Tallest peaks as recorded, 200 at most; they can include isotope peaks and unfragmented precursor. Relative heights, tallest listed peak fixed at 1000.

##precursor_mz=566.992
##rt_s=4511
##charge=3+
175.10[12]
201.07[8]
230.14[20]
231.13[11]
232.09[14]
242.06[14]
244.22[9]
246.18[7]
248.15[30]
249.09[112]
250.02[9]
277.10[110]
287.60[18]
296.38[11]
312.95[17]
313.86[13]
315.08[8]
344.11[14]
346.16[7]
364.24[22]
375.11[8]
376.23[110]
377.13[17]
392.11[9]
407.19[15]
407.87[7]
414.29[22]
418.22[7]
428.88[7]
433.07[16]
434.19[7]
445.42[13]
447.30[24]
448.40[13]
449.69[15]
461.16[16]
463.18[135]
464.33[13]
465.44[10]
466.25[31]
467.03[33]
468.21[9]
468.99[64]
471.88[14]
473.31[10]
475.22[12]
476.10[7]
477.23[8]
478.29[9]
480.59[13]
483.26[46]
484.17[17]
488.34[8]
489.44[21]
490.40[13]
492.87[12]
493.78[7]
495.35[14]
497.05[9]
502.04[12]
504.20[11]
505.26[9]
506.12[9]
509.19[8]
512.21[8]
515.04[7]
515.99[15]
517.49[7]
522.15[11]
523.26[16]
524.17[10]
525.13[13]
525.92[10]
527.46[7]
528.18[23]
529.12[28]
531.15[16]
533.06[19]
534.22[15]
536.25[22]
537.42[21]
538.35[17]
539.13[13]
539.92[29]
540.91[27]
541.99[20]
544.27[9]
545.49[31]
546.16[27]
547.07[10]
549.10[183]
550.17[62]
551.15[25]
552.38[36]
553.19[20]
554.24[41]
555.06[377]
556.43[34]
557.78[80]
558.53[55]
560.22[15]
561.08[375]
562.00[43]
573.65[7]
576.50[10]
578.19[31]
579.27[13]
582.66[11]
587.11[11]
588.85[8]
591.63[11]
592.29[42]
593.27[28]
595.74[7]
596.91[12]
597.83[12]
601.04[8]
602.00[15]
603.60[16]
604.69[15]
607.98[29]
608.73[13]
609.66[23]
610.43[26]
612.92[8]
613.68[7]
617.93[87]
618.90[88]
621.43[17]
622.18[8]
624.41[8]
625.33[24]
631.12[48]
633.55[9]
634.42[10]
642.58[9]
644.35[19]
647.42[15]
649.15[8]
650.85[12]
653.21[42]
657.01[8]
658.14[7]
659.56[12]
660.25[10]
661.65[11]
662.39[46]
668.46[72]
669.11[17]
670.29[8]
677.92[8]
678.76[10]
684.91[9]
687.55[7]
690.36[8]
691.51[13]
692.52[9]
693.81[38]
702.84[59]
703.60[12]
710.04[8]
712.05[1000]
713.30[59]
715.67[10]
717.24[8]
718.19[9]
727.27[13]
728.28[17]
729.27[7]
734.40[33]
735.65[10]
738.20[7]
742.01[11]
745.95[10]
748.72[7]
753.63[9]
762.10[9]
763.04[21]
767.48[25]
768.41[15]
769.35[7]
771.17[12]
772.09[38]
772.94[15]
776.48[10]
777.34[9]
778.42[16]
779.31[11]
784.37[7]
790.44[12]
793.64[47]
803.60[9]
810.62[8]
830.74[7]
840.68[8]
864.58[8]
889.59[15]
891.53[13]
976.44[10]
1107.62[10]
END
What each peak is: a2+ 249.09; b2+ 277.10; b3+ 364.24; y1+ 376.23; y1+ iso1 377.13; y2+ 463.18; y2+ iso1 464.33; y6++ 483.26; b9++ 554.24; b5+ 578.19; b5+ iso1 579.27; y3+ 592.29; y8++ 617.93; b10++ 618.90; b11++ 662.39; y9++ 668.46; y10++ 712.05; b6+ 734.40; y11++ 793.64
Assignment: LYSTIRPYLESK[+229.1629], probability 99%
Mods: a TMT 6/10/11-plex tag on K12 | Share of listed intensity explained: 36% | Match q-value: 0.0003 | Organism: Homo sapiens | Measured neutral mass: 1697.954 Da | Residues whose order the peaks leave open: P7-L9

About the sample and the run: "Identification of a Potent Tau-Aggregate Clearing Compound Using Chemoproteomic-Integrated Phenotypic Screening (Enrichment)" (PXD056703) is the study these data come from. The biological material was derived from Homo sapiens. The sample: strain: SH-SY5Y; material: cell lysate; extract: streptavidin enrichment of probe-labelled proteins. The protease used was trypsin. MS2 spectra: CID, acquired on Orbitrap Fusion Lumos. The fragment scans are low resolution (about ±0.5 m/z).